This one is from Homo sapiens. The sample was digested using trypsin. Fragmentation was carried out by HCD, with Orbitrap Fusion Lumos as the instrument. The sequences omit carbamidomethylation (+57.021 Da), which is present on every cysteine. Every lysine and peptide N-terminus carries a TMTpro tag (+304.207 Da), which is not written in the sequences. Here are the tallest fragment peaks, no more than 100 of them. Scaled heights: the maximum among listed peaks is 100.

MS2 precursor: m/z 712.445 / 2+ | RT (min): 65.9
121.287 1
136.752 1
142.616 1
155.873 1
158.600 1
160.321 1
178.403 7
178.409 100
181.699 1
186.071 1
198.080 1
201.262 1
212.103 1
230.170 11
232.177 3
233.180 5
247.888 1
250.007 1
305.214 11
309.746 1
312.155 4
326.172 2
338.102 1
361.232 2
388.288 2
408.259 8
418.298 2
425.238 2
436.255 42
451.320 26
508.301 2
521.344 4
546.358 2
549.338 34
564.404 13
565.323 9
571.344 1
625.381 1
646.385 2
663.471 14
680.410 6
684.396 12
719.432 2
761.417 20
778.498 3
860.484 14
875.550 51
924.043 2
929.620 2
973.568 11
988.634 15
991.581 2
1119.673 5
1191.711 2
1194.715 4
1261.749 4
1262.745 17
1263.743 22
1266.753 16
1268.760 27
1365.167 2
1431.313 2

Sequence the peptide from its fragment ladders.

The precursor's neutral mass is 1422.875 Da, given m/z 712.445 and charge 2+.

From a start of water plus a proton (19.018), the y ions read from the C-terminal end:
y1 451.320: +432.302 = K(+304.21)
y2 564.404: +113.084 = L/I
y3 663.471: +99.067 = V
y4 778.498: +115.027 = D
y5 875.550: +97.052 = P
y6 988.634: +113.084 = L/I
Whole peptide (MH+) minus the last y ion: 435.25 = M with the terminal +304.21

The b-ion series, read from the N-terminus, with a start of 1.007 (one proton):
b1 436.255: +435.248 = M with the terminal +304.21
b2 549.338: +113.083 = L/I
b3 646.385: +97.047 = P
b4 761.417: +115.032 = D
b5 860.484: +99.067 = V
b6 973.568: +113.084 = L/I
Subtract the last b ion from the whole peptide (MH+, less water): 432.30 = K(+304.21)

matched_peptide = MLPDVLK; calculated_mass = 1422.877 Da. The steps do not tell L from I, so the letters chosen there are not shown by the ladders.

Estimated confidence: secure
Peak assignments: 305.214 -> whole tag, 312.155 -> int. PDV, 326.172 -> int. LPD, 408.259 -> a(1), 425.238 -> int. LPDV, 436.255 -> b(1), 451.320 -> y(1), 521.344 -> a(2), 549.338 -> b(2), 564.404 -> y(2), 646.385 -> b(3), 663.471 -> y(3), 761.417 -> b(4), 778.498 -> y(4), 860.484 -> b(5), 875.550 -> y(5), 973.568 -> b(6), 988.634 -> y(6)